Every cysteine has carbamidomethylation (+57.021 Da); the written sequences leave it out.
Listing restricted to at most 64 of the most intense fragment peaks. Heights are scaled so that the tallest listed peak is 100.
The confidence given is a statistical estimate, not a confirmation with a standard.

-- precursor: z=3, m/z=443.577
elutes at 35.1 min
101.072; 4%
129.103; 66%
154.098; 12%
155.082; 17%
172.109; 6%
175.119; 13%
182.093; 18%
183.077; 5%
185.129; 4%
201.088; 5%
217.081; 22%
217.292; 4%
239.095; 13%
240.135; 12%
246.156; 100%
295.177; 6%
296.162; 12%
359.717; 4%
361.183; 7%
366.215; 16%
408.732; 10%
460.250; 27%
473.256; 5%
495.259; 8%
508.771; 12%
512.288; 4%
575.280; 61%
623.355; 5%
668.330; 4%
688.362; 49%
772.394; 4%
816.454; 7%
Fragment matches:
175.12  y1 +R
246.16  y2 +A
361.18  y3 +D
460.25  y4 +V
575.28  y5 +D
688.36  y6 +L
816.45  y7 +K
408.73  y7++
473.26  y8++ +E
508.77  y9++ +A
182.09  b2-H2O
183.08  b2-NH3
295.18  b3-H2O
296.16  b3-NH3
366.22  b4-H2O
495.26  b5-H2O
623.36  b6-H2O
101.07  a1
172.11  a2
185.13  internal AL
201.09  internal AE
Peptide: QALAEKLDVDAR
Chance of being right: 0.99
Modified residues: none
Monoisotopic mass: 1327.7096 Da
Explained intensity: 70%
Bond coverage: 9 of 11
Protein's organism: Streptococcus mutans
Measured neutral mass: 1327.709 Da
Stretches of unproven order: Q1-L3

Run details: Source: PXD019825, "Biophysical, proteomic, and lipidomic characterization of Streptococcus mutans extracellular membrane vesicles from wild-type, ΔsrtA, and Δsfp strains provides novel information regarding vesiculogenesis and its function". Derived from Streptococcus mutans serotype C. The sample: material: cytoplasmic membrane; medium: Terleckyj defined medium; genotype: srtA deletion. Peptides were produced with trypsin as the protease. Which instrument? Q Exactive HF.